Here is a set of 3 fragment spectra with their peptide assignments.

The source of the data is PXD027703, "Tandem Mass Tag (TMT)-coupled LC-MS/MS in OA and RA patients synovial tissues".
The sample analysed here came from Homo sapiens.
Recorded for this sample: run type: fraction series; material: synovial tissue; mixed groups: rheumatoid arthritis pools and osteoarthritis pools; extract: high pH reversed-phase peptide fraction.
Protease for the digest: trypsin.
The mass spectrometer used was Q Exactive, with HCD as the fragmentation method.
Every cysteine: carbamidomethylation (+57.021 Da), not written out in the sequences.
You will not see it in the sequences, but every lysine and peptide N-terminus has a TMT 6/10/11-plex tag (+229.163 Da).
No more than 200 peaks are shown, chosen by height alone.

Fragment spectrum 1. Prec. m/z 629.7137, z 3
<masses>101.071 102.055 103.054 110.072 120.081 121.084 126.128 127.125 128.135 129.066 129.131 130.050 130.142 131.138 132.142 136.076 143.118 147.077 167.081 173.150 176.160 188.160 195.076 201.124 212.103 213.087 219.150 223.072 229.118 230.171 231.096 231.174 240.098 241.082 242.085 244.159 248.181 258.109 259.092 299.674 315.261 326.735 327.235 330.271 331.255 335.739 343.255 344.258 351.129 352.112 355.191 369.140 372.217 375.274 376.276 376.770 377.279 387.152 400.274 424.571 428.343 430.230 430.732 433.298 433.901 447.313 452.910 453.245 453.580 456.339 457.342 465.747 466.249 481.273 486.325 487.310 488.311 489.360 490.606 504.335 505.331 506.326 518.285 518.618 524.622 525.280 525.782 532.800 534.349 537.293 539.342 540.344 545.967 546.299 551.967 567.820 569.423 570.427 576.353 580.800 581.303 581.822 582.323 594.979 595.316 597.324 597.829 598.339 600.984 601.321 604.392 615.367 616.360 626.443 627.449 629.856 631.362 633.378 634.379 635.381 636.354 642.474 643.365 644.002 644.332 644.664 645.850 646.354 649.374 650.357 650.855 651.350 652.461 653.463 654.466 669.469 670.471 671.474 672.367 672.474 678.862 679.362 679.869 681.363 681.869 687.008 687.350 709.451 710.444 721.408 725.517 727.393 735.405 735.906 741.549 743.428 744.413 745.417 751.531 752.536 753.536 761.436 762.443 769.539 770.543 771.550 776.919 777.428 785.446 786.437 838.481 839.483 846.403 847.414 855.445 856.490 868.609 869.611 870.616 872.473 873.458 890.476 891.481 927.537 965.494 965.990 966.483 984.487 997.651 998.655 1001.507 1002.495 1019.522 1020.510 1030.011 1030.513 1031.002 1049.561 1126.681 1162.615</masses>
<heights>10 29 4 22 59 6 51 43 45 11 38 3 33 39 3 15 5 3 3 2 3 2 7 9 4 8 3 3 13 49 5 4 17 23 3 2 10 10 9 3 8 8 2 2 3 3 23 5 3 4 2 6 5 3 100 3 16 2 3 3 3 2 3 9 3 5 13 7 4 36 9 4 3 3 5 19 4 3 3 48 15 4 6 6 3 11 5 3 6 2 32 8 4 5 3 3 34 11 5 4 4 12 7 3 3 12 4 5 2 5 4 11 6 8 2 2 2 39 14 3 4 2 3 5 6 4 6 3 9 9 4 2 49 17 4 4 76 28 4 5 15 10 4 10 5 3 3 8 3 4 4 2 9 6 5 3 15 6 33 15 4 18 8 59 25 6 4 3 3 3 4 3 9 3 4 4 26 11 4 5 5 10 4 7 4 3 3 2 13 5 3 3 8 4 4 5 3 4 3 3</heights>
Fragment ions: 376.276: y1 +K, 504.335: y2 +Q, 633.378: y3 +E, 761.436: y4 +Q, 890.476: y5 +E, 1019.522: y6 +E, 343.255: b1 +I, 456.339: b2 +I, 569.423: b3 +I, 670.471: b4 +T, 769.539: b5 +V, 868.609: b6 +V, 997.651: b7 +E, 486.325: y2-H2O, 487.310: y2-NH3, 244.159: y2-NH3(2+), 615.367: y3-H2O, 743.428: y4-H2O, 744.413: y4-NH3, 372.217: y4-H2O(2+), 872.473: y5-H2O, 873.458: y5-NH3, 1001.507: y6-H2O, 1002.495: y6-NH3, 652.461: b4-H2O, 751.531: b5-H2O, 315.261: a1, 428.343: a2, 642.474: a4, 741.549: a5, 201.124: int(TV), 229.118: int(VE), 231.096: int(EE-CO), 240.098: int(EQ-H2O), 241.082: int(EE-H2O), 258.109: int(EQ), 259.092: int(EE), 369.140: int(EEQ-H2O), 387.152: int(EEQ), 101.071: imm Q, 102.055: imm E, 230.171: tag ion, 126.128: reporter, 127.125: reporter, 128.135: reporter, 129.131: reporter, 130.142: reporter, 131.138: reporter, 132.142: reporter M+1, 231.174: tag ion M+1, 242.085: int(EE-H2O) M+1, 344.258: b1 M+1, 377.279: y1 M+1, 457.342: b2 M+1, 488.311: y2-NH3 M+1, 570.427: b3 M+1, 634.379: y3 M+1, 635.381: y3 M+2, 653.463: b4-H2O M+1, 654.466: b4-H2O M+2, 671.474: b4 M+1, 672.474: b4 M+2, 745.417: y4-NH3 M+1, 752.536: b5-H2O M+1, 753.536: b5-H2O M+2, 762.443: y4 M+1, 770.543: b5 M+1, 771.550: b5 M+2, 869.611: b6 M+1, 870.616: b6 M+2, 891.481: y5 M+1, 998.655: b7 M+1
Peptide call: IIITVVEEQEQK
Estimated confidence: confident, 99%
PTMs: only the fixed ones | Formula: C79[13C]8H149N17[15N]2O26 | Explained intensity: 65% | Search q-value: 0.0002 | Observed mass: 1886.119 Da

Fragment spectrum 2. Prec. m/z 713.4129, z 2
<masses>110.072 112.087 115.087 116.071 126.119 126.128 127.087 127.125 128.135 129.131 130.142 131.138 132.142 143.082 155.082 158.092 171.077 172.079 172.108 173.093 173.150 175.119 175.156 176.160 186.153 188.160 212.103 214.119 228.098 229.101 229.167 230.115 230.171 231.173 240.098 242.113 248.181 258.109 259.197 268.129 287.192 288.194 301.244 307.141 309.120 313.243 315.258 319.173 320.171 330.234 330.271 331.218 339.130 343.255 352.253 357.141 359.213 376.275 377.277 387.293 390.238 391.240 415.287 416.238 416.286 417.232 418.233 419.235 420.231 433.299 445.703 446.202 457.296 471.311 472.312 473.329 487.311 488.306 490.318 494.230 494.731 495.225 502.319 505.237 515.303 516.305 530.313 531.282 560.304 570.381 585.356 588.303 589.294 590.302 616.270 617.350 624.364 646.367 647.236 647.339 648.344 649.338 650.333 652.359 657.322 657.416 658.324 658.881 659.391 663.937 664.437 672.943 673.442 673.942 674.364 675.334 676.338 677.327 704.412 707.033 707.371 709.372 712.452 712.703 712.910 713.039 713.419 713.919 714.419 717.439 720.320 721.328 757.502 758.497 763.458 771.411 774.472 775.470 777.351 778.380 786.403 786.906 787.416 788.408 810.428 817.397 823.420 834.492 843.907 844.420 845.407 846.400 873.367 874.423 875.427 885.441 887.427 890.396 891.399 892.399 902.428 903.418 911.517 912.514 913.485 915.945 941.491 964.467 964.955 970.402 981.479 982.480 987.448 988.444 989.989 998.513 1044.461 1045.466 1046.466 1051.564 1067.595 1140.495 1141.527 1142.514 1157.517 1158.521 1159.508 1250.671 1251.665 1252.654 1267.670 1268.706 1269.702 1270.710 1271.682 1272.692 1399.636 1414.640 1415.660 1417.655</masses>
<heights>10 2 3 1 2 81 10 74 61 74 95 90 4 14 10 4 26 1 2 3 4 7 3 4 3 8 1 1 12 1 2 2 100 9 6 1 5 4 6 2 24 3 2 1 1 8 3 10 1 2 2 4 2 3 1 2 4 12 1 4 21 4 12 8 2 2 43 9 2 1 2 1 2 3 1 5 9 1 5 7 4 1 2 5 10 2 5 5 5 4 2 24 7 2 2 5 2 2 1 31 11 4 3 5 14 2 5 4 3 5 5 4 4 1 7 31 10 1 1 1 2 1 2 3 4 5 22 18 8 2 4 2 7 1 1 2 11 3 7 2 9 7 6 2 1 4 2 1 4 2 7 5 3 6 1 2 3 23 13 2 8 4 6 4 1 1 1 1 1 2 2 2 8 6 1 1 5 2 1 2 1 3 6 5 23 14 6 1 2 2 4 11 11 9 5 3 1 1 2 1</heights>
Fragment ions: 376.275: y1 +K, 490.318: y2 +N, 717.439: y5 +GGL, 774.472: y6 +G, 911.517: y7 +H, 1067.595: y9 +GV, 359.213: b1 +E, 416.238: b2 +G, 515.303: b3 +V, 652.359: b4 +H, 709.372: b5 +G, 823.420: b7 +GG, 331.218: a1, 487.311: a3, 624.364: a4, 704.412: prec-H2O(2+), 110.072: imm H, 230.171: tag ion, 126.119: reporter, 126.128: reporter, 127.125: reporter, 128.135: reporter, 129.131: reporter, 130.142: reporter, 131.138: reporter, 132.142: reporter M+1, 231.173: tag ion M+1, 377.277: y1 M+1, 516.305: b3 M+1, 775.470: y6 M+1, 912.514: y7 M+1
Peptide call: EGVHGGGLNK
Estimated confidence: fairly confident, 90%
PTMs: only the fixed ones | Formula: C56[13C]8H106N16[15N]2O18 | Explained intensity: 43% | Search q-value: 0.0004 | Observed mass: 1424.811 Da

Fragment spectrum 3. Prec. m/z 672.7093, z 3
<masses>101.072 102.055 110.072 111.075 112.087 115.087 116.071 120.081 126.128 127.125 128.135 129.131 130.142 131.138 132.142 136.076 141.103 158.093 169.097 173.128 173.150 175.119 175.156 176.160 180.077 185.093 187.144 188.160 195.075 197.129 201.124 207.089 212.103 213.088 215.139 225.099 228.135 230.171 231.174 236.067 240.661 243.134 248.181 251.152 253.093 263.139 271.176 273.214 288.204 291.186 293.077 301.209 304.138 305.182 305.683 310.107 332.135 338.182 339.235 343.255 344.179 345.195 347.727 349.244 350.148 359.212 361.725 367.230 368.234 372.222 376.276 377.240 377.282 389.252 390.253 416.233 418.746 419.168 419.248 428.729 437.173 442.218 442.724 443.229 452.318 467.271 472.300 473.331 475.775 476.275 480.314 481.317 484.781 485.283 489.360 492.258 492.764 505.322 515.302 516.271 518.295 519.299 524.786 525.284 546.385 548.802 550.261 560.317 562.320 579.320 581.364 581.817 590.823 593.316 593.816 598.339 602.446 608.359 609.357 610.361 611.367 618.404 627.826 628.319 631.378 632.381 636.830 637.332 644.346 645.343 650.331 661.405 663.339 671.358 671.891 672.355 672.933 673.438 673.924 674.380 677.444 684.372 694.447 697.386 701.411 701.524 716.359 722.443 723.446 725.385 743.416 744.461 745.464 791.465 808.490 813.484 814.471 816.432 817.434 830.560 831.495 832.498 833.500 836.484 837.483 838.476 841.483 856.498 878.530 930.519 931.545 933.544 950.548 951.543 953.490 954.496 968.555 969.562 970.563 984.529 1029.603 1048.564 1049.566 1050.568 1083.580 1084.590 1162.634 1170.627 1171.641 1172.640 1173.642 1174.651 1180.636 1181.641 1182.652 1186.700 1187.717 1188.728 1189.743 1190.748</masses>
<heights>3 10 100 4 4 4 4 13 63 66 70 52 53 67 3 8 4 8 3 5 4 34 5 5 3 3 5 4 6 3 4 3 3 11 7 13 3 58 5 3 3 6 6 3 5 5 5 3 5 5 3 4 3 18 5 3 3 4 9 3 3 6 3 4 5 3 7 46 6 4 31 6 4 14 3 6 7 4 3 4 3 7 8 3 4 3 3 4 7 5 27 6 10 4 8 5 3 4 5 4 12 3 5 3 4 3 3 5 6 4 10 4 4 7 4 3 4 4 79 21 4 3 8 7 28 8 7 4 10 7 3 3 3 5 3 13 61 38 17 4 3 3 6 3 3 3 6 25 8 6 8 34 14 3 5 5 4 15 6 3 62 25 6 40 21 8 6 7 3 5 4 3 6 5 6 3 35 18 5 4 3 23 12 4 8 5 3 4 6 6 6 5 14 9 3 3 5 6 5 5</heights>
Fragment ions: 175.119: y1 +R, 288.204: y2 +L, 389.252: y3 +T, 518.295: y4 +E, 631.378: y5 +I, 744.461: y6 +I, 831.495: y7 +S, 968.555: y8 +H, 484.781: y8(2+), 1083.580: y9 +D, 1180.636: y10 +P, 590.823: y10(2+), 367.230: b1 +H, 480.314: b2 +L, 240.661: b2(2+), 609.357: b3 +E, 305.182: b3(2+), 722.443: b4 +I, 361.725: b4(2+), 836.484: b5 +N, 418.746: b5(2+), 933.544: b6 +P, 467.271: b6(2+), 1048.564: b7 +D, 524.786: b7(2+), 593.316: b8(2+) +H, 636.830: b9(2+) +S, 158.093: y1-NH3, 271.176: y2-NH3, 372.222: y3-NH3, 813.484: y7-H2O, 814.471: y7-NH3, 950.548: y8-H2O, 475.775: y8-H2O(2+), 1162.634: y10-H2O, 581.817: y10-H2O(2+), 516.271: b7-NH3(2+), 627.826: b9-H2O(2+), 628.319: b9-NH3(2+), 684.372: b10-H2O(2+), 339.235: a1, 452.318: a2, 581.364: a3, 694.447: a4, 808.490: a5, 173.128: int(SI-CO), 185.093: int(PD-CO), 187.144: int(TL-CO), 197.129: int(TL-H2O), 201.124: int(SI), 207.089: int(HS-H2O), 212.103: int(NP), 213.088: int(PD), 215.139: int(TL), 225.099: int(HS), 228.135: int(IN), 243.134: int(LE), 253.093: int(DH), 338.182: int(HSI), 350.148: int(PDH), 550.261: int(PDHSI), 102.055: imm E, 110.072: imm H, 112.087: imm R-NH3, 230.171: tag ion, 126.128: reporter, 127.125: reporter, 128.135: reporter, 129.131: reporter, 130.142: reporter, 131.138: reporter, 111.075: imm H M+1, 132.142: reporter M+1, 231.174: tag ion M+1, 305.683: b3(2+) M+1, 368.234: b1 M+1, 390.253: y3 M+1, 419.248: b5(2+) M+1, 476.275: y8-H2O(2+) M+1, 481.317: b2 M+1, 485.283: y8(2+) M+1, 519.299: y4 M+1, 525.284: b7(2+) M+1, 593.816: b8(2+) M+1, 610.361: b3 M+1, 611.367: b3 M+2, 632.381: y5 M+1, 637.332: b9(2+) M+1, 723.446: b4 M+1, 745.464: y6 M+1, 832.498: y7 M+1, 833.500: y7 M+2, 837.483: b5 M+1, 951.543: y8-H2O M+1, 969.562: y8 M+1, 970.563: y8 M+2, 1049.566: b7 M+1, 1050.568: b7 M+2, 1084.590: y9 M+1, 1181.641: y10 M+1, 1182.652: y10 M+2
Peptide call: HLEINPDHSIIETLR
Estimated confidence: confident, 99%
PTMs: only the fixed ones | Formula: C86[13C]4H147N24[15N]O27 | Explained intensity: 72% | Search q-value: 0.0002 | Observed mass: 2015.106 Da
Apparently also in the isolation window: DAVEVLIK, charge 2, m/z 672.93; its peaks: 376.276: y1, 416.233: b2, 489.360: y2, 515.302: b3, 602.446: y3, 644.346: b4, 743.416: b5, 830.560: y5, 856.498: b6